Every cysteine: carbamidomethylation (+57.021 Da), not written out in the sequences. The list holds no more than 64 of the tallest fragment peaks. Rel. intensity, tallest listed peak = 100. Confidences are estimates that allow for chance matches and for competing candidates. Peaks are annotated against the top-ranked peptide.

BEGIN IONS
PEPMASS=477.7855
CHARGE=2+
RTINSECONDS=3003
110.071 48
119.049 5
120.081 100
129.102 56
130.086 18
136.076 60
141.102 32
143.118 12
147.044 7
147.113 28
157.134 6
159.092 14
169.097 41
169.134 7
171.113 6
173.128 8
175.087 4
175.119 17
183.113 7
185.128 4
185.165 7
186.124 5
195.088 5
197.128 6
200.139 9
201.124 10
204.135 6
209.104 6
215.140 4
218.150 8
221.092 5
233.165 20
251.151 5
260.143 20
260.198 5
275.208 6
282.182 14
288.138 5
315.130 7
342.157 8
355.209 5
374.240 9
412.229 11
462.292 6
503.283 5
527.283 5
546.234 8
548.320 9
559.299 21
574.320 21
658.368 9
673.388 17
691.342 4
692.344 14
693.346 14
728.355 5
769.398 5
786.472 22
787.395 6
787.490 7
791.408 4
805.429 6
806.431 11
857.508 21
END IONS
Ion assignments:
129.102: y1-18
130.086: y1-17
141.102: a2
147.113: y1
169.097: b2
260.198: y2
282.182: b3
315.130: internal AEN
374.240: y3
503.283: y4
574.320: y5
673.388: y6
786.472: y7
857.508: y8
Putative IDs:
1. PALVAENLK	confident, 99%
Modified residues: none
Intensity explained: 34%
Bonds covered: 8 of 8
Protein: NAD-dependent malic enzyme (GQ588_06390, A0A857DG73)
Location: 402-410
Taxon: Dehalobacter restrictus
Measured neutral mass: 953.556 Da

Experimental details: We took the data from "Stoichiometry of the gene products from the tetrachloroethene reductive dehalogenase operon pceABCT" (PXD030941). Sample species: Dehalobacter restrictus. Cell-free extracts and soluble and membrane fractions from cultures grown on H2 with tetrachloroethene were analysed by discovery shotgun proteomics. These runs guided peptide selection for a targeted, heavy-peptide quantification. Digested with trypsin. The fragmentation method was HCD, and the measurements were made on Orbitrap Exploris 480.